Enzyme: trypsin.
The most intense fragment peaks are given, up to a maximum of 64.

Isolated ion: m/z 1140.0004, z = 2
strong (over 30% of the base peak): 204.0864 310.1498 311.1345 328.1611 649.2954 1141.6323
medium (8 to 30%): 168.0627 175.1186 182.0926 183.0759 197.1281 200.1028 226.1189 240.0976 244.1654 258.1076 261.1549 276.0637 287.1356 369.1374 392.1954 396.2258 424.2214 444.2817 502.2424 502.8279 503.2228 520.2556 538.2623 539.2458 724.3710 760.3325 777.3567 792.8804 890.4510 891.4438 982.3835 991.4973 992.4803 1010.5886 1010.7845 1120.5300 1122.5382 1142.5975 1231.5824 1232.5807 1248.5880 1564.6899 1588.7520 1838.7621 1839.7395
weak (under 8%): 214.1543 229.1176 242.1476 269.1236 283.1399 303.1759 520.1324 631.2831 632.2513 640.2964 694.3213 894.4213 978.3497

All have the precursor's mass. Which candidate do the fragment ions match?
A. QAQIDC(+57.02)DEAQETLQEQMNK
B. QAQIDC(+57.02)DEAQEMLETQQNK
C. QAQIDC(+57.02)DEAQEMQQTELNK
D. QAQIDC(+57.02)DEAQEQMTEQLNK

A; QAQIDC(+57.02)DEAQETLQEQMNK. b and y ions matched in the spectrum: 12 for A, 7 for B, 7 for C and 7 for D.

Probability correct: 99%
Peak labels:
311.13,b3-NH3
328.16,b3
649.30,y5
310.15,b3-H2O
777.36,y6
261.15,y2
760.33,y6-NH3
520.26,y4
200.10,b2
1120.53,y9
392.20,y3
258.11,internal QE
1248.59,y10
1838.76,y15
183.08,b2-NH3
240.10,internal QE-H2O
890.45,y7
424.22,b4-NH3
182.09,b2-H2O
991.50,y8
538.26,b5-H2O
276.06,internal DC(+57.02)
503.22,y4-NH3
539.25,b5-NH3
502.24,y4-H2O
229.12,internal ID
214.15,internal QI-CO
520.13,internal DC(+57.02)DE
631.28,y5-H2O
242.15,internal QI